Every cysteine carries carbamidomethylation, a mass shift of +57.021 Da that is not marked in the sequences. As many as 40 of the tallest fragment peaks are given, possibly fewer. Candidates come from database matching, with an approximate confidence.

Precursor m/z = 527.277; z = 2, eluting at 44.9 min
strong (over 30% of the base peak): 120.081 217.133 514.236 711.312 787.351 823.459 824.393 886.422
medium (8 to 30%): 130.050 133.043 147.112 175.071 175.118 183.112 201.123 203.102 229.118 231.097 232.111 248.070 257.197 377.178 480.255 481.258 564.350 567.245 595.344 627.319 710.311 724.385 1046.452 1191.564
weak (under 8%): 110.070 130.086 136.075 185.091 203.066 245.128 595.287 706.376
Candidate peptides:
- TEVELSFTK: near certain, 99%
Modified residues: none
Chemical formula: C47H76N10O17
Theoretical neutral mass: 1052.5390 Da
Backbone bonds with an ion: 4 of 8
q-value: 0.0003
Neutral mass: 1052.539 Da
Assignments:
  120.081 immonium F
  130.086 y1-17
  147.112 y1
  203.102 a2
  231.097 b2
  595.344 y5
  706.376 y6-18
  724.385 y6
  823.459 y7
Looks chimeric with: DSPFSCVCLHSDR, 3+, precursor 527.23. Ions: y1 175.118, b2 203.066, y3 377.178, y4 514.236, y5 627.319, y6 787.351, y7 886.422, y8 1046.452

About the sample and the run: The biological source of the sample is Schistosoma mansoni. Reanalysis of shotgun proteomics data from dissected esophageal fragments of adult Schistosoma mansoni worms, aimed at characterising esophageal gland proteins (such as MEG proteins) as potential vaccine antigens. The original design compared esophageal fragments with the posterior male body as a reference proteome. Sample conditions: material: esophageal fragment of adult worm; time: adult, 45 days after mouse infection. Digested with trypsin. These spectra were measured on Q Exactive HF.